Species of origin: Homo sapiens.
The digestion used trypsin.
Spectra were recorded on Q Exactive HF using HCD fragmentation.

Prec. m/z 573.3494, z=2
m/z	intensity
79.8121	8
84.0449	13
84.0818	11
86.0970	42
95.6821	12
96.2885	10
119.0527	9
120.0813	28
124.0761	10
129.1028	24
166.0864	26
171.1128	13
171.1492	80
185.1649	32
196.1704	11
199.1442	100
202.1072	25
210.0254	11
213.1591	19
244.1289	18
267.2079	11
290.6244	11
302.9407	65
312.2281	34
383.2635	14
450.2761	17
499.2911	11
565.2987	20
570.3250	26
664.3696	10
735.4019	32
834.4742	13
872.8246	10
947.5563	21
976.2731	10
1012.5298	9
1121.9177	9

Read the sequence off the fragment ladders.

The uncharged mass of the precursor at m/z 573.3494 (2+) is 1144.684 Da.

Beginning at water plus a proton (19.018), read the y ions from the C-terminus:
y1 166.0864: +147.0686 = F
y ion 450.2761: +284.1897 = a gap that fits K + R (order open)
y ion 565.2987: +115.0226 = D
y ion 664.3696: +99.0709 = V
y ion 735.4019: +71.0323 = A
y ion 834.4742: +99.0723 = V
y ion 947.5563: +113.0821 = L/I
From the final y ion to the full peptide (MH+): 198.14 = a gap consistent with V + V

The b ions, taken from the N-terminus, build up from a proton (1.007):
b2 199.1442: +198.1369 = a gap consistent with V + V
b3 312.2281: +113.0839 = L/I

Partial sequence: [198.1369 Da]LVAVD[284.1897 Da]F. Mass does not tell L from I, so L stands for either.

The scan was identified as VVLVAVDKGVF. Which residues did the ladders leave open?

198.1369 Da is VV, whose residues add up to 198.137.
284.1897 Da is KGV, whose residues add up to 284.185.
The peptide's calculated mass is 1144.686 Da.

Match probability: 0.99
Fragment assignments: b2 = 199.14, a2 = 171.15, imm L/I = 86.10, b3 = 312.23, y7 = 735.40, int. VL-CO = 185.16, imm F = 120.08, y1 = 166.09, y9 = 947.56, y5 = 565.30, int. VL = 213.16, int. DK = 244.13, y4 = 450.28, int. VLVA = 383.26, y8 = 834.47, int. VA = 171.11, imm K-NH3 = 84.08, y6 = 664.37